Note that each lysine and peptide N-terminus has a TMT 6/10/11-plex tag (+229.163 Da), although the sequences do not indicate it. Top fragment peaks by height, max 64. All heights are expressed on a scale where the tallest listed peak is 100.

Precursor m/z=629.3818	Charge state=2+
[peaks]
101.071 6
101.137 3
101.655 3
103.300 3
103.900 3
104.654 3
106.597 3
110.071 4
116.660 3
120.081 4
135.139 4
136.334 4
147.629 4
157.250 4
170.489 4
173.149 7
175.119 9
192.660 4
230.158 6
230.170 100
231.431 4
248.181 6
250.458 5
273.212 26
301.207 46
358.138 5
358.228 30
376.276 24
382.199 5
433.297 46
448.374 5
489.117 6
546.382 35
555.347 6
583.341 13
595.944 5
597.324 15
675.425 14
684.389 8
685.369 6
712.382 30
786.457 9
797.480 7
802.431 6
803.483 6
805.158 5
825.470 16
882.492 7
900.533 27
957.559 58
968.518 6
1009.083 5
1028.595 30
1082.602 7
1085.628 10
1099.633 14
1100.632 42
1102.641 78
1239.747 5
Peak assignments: 376.276 [y1], 433.297 [y2], 546.382 [y3], 675.425 [y4], 803.483 [y5], 900.533 [y6], 957.559 [y7], 301.207 [b1], 358.228 [b2], 583.341 [b4], 712.382 [b5], 825.470 [b6], 882.492 [b7], 786.457 [y5-NH3], 273.212 [a1], 555.347 [a4], 684.389 [a5], 101.071 [immonium Q], 230.170 [whole tag]
What it could be:
1) AGPQELGK [99%]
Modifications: only the fixed ones | Monoisotopic mass: 1256.7494 Da | Backbone bonds with an ion: 7 of 7 | Species: Canis lupus | Measured neutral mass: 1256.749 Da

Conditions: Sample from Canis lupus familiaris. Sample details: strain: MDCK-II. The digesting enzyme was trypsin. Acquisition was done on Orbitrap Fusion Lumos.